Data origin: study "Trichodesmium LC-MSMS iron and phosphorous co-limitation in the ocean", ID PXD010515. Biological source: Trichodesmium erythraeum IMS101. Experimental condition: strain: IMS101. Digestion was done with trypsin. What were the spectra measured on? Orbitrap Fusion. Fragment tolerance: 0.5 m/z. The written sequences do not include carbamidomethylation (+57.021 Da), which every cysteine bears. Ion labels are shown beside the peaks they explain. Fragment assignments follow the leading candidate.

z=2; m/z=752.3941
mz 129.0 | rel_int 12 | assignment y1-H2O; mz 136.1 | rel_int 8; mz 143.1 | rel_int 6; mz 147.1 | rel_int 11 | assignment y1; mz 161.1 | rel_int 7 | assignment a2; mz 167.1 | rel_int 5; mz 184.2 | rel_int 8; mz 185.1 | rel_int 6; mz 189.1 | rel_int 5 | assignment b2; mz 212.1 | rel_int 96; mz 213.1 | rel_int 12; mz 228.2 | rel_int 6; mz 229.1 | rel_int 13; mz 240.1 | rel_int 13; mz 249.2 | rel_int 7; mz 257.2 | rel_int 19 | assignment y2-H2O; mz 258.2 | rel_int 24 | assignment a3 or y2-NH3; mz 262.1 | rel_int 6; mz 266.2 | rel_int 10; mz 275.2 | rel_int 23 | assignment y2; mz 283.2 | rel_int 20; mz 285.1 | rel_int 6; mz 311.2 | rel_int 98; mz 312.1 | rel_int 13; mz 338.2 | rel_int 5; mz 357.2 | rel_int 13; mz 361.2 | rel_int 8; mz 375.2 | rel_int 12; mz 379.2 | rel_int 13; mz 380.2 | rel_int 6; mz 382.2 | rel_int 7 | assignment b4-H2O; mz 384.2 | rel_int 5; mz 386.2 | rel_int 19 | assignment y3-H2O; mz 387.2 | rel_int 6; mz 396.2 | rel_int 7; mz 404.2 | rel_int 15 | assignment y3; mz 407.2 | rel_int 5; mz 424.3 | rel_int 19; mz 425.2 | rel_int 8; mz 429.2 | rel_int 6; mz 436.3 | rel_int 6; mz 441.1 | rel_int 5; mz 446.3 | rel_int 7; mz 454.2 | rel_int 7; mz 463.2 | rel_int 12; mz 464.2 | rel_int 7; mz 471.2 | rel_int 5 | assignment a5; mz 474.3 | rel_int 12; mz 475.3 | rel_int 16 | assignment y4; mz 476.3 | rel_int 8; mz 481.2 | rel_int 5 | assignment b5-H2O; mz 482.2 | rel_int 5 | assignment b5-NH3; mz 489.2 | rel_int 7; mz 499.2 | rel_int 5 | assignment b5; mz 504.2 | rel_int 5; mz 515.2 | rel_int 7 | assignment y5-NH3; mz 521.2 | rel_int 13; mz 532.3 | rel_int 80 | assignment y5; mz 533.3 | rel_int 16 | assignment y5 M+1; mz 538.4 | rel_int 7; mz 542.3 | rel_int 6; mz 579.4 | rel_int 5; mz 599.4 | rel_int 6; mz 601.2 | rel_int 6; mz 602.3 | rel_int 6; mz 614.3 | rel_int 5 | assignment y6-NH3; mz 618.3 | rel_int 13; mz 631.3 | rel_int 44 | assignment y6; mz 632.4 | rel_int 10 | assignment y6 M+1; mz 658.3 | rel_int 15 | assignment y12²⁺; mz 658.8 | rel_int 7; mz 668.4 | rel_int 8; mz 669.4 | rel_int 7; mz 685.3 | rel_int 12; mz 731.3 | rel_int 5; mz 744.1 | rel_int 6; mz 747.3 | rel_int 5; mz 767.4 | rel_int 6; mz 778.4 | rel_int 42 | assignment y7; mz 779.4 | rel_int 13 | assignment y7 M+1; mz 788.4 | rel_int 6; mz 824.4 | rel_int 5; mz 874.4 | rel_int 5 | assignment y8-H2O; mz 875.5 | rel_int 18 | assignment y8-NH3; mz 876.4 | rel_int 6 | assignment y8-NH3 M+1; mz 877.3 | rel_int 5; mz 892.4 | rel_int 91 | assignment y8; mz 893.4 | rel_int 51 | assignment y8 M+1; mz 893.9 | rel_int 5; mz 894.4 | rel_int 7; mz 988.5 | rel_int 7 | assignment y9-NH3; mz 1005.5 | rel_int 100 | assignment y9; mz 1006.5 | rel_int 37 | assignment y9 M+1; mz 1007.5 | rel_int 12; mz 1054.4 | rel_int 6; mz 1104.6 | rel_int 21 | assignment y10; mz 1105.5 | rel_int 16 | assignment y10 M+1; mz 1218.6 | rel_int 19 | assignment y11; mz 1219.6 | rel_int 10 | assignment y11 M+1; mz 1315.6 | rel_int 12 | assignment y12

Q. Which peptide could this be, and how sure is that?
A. {"STPNVINFVGAEQK": "99%"}

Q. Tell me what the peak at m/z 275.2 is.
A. m/z: 275.2 | Ion: y2 | Description: the last 2 residues (QK), charge 1+

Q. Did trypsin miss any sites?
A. None were missed.

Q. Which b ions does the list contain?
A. b2 and b5.